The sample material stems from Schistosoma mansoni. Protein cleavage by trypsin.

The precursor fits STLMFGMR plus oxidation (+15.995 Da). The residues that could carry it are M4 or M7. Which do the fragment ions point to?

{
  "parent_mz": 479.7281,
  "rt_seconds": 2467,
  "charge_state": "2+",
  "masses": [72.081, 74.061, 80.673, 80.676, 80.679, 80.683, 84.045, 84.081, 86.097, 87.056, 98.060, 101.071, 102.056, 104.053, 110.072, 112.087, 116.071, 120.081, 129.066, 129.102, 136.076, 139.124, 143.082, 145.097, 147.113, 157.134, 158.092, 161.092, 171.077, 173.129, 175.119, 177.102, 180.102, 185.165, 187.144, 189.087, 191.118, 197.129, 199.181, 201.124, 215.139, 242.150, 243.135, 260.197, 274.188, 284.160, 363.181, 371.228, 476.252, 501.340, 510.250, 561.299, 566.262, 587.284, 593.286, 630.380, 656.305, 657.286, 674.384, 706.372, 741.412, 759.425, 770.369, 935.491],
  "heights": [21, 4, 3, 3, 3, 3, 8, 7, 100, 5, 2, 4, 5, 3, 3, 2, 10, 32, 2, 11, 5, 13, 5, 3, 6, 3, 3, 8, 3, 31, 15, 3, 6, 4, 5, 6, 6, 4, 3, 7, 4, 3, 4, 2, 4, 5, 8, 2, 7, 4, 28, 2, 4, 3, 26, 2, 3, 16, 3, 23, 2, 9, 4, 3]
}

The fragment evidence, y3 at 363.181 and y4 at 510.250, agrees with M4 but not with M7. The modification lies on M4, hence STLM(ox)FGMR.

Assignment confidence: 0.99
Ion assignments:
86.097 → imm(L/I)
120.081 → imm(F)
510.250 → y4
593.286 → y5-64
706.372 → y6-64
657.286 → y5
175.119 → y1
363.181 → y3
161.092 → a2
189.087 → b2
187.144 → int TL-28
284.160 → b3-18
215.139 → int TL
197.129 → int TL-18
770.369 → y6
74.061 → imm(T)
158.092 → y1-17
171.077 → b2-18
104.053 → imm(M)
112.087 → imm(R-17)